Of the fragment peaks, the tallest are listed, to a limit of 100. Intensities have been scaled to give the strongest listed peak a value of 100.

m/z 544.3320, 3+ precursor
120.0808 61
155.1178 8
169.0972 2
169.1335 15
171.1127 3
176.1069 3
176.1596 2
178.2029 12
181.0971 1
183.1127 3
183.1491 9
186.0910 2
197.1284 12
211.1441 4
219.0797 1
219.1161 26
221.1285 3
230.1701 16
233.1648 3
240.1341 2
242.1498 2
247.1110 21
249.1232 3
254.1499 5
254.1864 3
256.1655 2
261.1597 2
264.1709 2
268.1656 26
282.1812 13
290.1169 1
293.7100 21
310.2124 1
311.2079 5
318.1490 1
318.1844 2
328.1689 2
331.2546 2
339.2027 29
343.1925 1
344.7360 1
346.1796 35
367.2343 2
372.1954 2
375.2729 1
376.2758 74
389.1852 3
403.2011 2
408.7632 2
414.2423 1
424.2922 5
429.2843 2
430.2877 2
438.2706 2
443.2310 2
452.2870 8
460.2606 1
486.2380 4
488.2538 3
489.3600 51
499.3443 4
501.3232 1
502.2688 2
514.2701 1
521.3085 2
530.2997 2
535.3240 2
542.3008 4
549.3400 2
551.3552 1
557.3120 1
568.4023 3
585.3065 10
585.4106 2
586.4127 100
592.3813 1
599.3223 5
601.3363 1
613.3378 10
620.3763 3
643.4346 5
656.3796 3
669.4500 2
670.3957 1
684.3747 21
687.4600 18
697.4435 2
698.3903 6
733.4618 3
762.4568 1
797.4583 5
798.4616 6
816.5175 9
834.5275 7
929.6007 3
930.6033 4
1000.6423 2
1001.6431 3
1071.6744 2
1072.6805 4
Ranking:
1. M(+15.99)VVPVAALFTPLK(+229.16) - 99%
Mods: oxidation on M1 and a TMT 6/10/11-plex tag on K13 | Calculated mass: 1629.9731 Da | Matched intensity: 81% | Backbone bonds with an ion: 11 of 12 | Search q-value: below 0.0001 | Organism: Mus musculus | Neutral mass: 1629.974 Da
Fragment matches: 120.0808 (immonium F), 169.1335 (VP-CO internal), 171.1127 (VA internal), 183.1127 (b2-CH4SO), 183.1491 (PL-CO internal), 197.1284 (VP internal), 211.1441 (PL internal), 219.1161 (a2), 221.1285 (FT-CO internal), 230.1701 (tag ion), 233.1648 (LF-CO internal), 242.1498 (VAA internal), 247.1110 (b2), 249.1232 (FT internal), 256.1655 (AAL internal), 261.1597 (LF internal), 268.1656 (PVA internal), 282.1812 (b3-CH4SO), 293.7100 (y3(2+)), 318.1844 (a3), 328.1689 (b3-H2O), 339.2027 (PVAA internal), 346.1796 (b3), 367.2343 (VPVA internal), 376.2758 (y1), 408.7632 (y5-H2O(2+)), 443.2310 (b4), 452.2870 (PVAAL internal), 489.3600 (y2), 542.3008 (b5), 549.3400 (b6-CH4SO), 568.4023 (y3-H2O), 586.4127 (y3), 613.3378 (b6), 620.3763 (b7-CH4SO), 656.3796 (a7), 669.4500 (y4-H2O), 684.3747 (b7), 687.4600 (y4), 733.4618 (b8-CH4SO), 797.4583 (b8), 816.5175 (y5-H2O), 834.5275 (y5), 929.6007 (y6-H2O), 1000.6423 (y7-H2O), 1071.6744 (y8-H2O)

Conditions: This one is from Mus musculus. Sample details: run type: fraction series; material: liver; genotype: Hlcs floxed; time: 24 h fasted; tmt mix: eGFP-injected control and iCre-injected Hlcs liver knockout; fraction: 12. Protease used: trypsin. Note that the data were acquired on Orbitrap Fusion Lumos with HCD fragmentation.